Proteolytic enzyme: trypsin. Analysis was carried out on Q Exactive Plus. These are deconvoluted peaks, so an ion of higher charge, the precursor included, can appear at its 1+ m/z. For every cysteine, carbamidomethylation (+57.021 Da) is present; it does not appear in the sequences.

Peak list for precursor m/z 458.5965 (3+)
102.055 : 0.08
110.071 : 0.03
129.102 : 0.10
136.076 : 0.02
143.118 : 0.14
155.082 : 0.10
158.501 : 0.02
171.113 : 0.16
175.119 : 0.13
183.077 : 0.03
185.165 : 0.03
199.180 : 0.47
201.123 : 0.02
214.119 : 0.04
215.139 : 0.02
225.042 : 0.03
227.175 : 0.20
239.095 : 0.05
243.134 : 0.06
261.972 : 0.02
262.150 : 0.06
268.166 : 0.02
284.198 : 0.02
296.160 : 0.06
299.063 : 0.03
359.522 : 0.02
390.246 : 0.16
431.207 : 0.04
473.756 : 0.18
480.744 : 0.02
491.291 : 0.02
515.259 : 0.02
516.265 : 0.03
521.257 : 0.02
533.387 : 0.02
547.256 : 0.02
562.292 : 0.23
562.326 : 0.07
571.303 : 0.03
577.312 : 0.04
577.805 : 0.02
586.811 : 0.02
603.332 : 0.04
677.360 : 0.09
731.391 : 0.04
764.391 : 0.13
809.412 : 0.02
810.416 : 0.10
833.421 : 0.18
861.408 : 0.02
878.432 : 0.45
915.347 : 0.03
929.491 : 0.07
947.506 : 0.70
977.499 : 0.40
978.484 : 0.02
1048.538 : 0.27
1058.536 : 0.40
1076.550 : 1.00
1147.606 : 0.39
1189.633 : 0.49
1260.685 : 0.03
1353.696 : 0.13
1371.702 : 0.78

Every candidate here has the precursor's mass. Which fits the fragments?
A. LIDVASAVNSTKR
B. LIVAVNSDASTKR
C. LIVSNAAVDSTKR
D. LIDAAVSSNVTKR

B: LIVAVNSDASTKR.

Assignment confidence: 0.98
Fragment matches: a2+ 199.180; y8+ 878.432; y9+ 977.499; y11+ 1147.606; y10+ 1048.538; b2+ 227.175; y7+ 764.391; y1+ 175.119; y6+ 677.360; y5+ 562.326; y8-NH3++ 431.207; y12+ 1260.685; y8-NH3+ 861.408; y4+ 491.291; y9-NH3++ 480.744; int. IVA 284.198